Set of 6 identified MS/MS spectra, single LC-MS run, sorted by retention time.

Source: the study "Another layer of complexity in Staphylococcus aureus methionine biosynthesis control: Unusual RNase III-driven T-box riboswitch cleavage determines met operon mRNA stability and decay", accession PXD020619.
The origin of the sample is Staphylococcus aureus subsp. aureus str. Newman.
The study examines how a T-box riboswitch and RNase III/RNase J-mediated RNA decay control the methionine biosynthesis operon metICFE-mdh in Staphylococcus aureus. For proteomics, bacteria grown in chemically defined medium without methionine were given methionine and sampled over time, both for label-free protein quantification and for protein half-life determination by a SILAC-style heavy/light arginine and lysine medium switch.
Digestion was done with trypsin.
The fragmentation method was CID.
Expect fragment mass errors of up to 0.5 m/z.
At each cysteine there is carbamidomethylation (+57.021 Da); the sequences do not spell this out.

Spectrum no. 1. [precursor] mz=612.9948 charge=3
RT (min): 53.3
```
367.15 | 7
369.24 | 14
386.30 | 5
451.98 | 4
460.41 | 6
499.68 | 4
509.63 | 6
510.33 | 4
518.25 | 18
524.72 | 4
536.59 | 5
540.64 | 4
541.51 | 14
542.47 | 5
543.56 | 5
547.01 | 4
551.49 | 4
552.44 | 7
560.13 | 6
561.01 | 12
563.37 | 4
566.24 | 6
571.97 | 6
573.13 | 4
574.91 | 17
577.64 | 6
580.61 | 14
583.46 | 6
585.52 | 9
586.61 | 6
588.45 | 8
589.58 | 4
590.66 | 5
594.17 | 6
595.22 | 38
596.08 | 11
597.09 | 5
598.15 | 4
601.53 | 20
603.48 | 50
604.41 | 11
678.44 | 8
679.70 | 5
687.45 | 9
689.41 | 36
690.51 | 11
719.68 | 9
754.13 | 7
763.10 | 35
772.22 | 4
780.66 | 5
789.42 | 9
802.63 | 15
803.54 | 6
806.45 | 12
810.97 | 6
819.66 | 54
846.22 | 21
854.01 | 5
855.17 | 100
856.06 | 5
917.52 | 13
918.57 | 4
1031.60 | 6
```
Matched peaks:
- b9++, 518.25
- b5, 563.37
- b10++, 574.91
- y10++, 580.61
- y5, 588.45
- b6, 678.44
- y6, 689.41
- y6 M+1, 690.51
- y12++, 719.68
- y13++, 763.10
- b14++ or b7-NH3, 789.42
- y7, 802.63
- y7 M+1, 803.54
- b7, 806.45
- y14++, 819.66
- b15++ or y15-H2O++, 846.22
- y15++, 855.17
- y8, 917.52
- y8 M+1, 918.57
- y9, 1031.60
Proposed sequence: KAISYDKNDITQEAIK, probability 99%

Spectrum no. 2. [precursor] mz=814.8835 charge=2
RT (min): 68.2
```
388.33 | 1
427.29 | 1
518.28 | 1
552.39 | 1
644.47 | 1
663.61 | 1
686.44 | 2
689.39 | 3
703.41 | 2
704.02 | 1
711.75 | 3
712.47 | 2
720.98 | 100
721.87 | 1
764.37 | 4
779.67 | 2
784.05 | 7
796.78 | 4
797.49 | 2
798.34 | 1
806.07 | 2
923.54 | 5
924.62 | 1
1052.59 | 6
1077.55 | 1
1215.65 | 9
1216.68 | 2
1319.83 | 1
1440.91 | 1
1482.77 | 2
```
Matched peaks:
- y4, 552.39
- y11++, 720.98
- y12++, 764.37
- y8, 1052.59
- b9, 1077.55
- y9, 1215.65
- y9 M+1, 1216.68
- b12, 1482.77
Proposed sequence: TSPQYESFHELYK, probability 99%

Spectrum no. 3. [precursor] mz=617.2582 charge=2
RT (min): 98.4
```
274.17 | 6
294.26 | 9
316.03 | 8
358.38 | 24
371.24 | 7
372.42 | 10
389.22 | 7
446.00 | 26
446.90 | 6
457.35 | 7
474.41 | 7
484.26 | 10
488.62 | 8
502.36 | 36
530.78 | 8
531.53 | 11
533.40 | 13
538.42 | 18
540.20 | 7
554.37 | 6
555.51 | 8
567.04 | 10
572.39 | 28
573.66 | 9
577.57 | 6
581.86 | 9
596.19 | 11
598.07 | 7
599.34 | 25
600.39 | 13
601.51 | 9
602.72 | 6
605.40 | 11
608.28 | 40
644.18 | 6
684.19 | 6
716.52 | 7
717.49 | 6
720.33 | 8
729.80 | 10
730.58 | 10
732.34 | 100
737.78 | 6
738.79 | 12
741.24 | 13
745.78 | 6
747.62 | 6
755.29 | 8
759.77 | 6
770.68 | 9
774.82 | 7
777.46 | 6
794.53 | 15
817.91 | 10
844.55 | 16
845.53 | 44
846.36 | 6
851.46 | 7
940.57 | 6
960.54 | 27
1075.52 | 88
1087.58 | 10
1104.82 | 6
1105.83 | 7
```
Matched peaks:
- b3, 274.17
- y2, 294.26
- b4-H2O, 371.24
- b4, 389.22
- y3, 457.35
- a5, 474.41
- b5-H2O, 484.26
- b5, 502.36
- y8++, 538.42
- y4-H2O, 554.37
- y4, 572.39
- parent-H2O++, 608.28
- y5, 732.34
- b7, 777.46
- y6, 845.53
- y6 M+1, 846.36
- b8, 940.57
- y7, 960.54
- y8, 1075.52
- b9, 1087.58
Proposed sequence: SADDLCDYFK, probability 99%

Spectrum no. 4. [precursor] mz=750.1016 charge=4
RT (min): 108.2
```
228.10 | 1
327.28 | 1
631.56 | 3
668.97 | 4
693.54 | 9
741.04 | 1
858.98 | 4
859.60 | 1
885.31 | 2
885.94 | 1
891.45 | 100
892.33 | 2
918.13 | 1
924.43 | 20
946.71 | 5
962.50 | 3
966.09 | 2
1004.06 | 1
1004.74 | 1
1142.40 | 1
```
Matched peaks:
- b2, 228.10
- b3, 327.28
- y16+++, 631.56
- y21+++, 858.98
- y22+++, 891.45
- b16++ or y23+++, 924.43
- y16++, 946.71
- y24+++, 962.50
Proposed sequence: INVPYQFEDGPGDHDYAYWDQAIKR, probability 90%

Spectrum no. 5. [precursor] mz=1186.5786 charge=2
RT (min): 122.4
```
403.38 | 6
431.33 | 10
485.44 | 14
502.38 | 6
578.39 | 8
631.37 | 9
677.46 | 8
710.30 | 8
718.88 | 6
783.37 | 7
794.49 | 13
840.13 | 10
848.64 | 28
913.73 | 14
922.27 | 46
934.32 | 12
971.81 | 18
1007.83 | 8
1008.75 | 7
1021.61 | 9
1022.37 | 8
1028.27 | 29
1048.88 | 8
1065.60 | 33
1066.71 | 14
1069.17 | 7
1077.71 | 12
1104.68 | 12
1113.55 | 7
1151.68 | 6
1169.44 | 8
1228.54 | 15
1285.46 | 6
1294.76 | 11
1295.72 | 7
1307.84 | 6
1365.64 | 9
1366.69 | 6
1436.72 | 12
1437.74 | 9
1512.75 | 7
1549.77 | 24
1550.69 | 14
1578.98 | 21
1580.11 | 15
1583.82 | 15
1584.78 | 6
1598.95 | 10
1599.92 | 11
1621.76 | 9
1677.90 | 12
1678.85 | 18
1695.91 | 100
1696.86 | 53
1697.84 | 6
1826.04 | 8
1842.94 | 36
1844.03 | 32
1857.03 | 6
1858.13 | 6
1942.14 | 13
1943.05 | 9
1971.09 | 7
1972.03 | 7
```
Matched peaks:
- a4, 403.38
- b4, 431.33
- a5, 502.38
- b6, 677.46
- y12-H2O++, 718.88
- y7, 794.49
- y15++, 848.64
- y16++, 922.27
- y17++, 971.81
- b18++, 1021.61
- y18++, 1028.27
- y9, 1065.60
- y9 M+1, 1066.71
- y19++, 1077.71
- b12, 1307.84
- y12-H2O, 1436.72
- y12-H2O M+1, 1437.74
- b14, 1578.98
- b14 M+1, 1580.11
- y14, 1598.95
- y14 M+1, 1599.92
- y15-H2O, 1677.90
- y15-NH3, 1678.85
- y15, 1695.91
- y15 M+1, 1696.86
- y16-NH3, 1826.04
- y16, 1842.94
- y16 M+1, 1844.03
- b16, 1857.03
- b16 M+1, 1858.13
- y17, 1942.14
- y17 M+1, 1943.05
- b17, 1971.09
- b17 M+1, 1972.03
Proposed sequence: FAVLVFPGSNCDRDMFNAAIK, probability 99%

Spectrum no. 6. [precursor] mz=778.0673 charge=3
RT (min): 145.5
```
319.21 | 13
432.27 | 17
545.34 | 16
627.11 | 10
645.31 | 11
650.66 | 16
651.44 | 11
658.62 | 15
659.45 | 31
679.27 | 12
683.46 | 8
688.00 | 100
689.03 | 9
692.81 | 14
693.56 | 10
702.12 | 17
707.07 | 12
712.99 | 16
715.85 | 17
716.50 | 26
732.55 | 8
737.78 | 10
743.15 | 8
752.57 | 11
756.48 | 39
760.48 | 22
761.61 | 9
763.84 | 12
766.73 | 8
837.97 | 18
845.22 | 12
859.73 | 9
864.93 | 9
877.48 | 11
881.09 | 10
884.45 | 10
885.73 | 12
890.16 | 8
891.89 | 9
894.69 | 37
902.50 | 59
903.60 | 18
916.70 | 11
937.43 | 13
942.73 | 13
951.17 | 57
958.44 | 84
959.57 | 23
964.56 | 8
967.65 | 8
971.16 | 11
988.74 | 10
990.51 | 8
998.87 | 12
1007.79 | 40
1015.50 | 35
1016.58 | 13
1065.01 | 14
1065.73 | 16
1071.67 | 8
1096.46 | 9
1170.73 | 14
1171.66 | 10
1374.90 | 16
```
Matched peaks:
- y3, 319.21
- y4, 432.27
- y5, 545.34
- y6, 658.62
- b11++, 659.45
- y12++, 688.00
- b12-H2O++, 707.07
- b12++, 715.85
- y13++, 737.78
- y7-NH3, 756.48
- b14++, 837.97
- y8-H2O, 884.45
- b15++, 894.69
- y8, 902.50
- y8 M+1, 903.60
- y16++, 916.70
- b16++, 951.17
- b8, 958.44
- b8 M+1, 959.57
- b17++, 1007.79
- y9, 1015.50
- y9 M+1, 1016.58
- b18++, 1065.01
- b10, 1170.73
- b10 M+1, 1171.66
- y12, 1374.90
Proposed sequence: YLSHPFNVPDFLEDLLIDGK, probability 99%